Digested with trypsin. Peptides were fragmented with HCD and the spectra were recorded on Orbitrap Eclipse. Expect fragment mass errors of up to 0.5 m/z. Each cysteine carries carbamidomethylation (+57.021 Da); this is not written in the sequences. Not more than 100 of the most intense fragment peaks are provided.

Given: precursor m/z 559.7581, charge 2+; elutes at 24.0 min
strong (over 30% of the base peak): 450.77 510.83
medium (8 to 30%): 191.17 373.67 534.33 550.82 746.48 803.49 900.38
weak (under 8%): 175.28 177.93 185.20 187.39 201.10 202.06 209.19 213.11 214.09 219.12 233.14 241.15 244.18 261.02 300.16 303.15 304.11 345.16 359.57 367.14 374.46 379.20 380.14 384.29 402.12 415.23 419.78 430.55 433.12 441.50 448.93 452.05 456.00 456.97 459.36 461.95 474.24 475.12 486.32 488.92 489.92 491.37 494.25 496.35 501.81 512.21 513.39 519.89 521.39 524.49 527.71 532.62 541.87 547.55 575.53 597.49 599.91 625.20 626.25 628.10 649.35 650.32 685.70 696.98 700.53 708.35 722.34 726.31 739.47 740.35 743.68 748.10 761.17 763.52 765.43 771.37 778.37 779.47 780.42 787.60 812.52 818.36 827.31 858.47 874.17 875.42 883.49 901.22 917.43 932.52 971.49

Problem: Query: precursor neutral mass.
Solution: Neutral mass = 2 × (m/z − 1.00728) = 1117.502 Da.

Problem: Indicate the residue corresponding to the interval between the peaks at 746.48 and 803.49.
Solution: Gap: 57.01 | Match: glycine (G) | Residue mass: 57.02

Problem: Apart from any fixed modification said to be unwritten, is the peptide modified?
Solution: No, none to report.

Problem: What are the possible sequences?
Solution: FAPGPDTEER
Posterior probability: 99%

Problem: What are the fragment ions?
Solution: a2 = 191.17, b2 = 219.12, y2 = 304.11, y6^2+ = 373.67, y8^2+ = 450.77, y9^2+ = 486.32, y4 = 534.33, prec-H2O^2+ = 550.82, y5 = 649.35, y5 isotope = 650.32, y6 = 746.48, y7 = 803.49, y8 = 900.38, y8 isotope = 901.22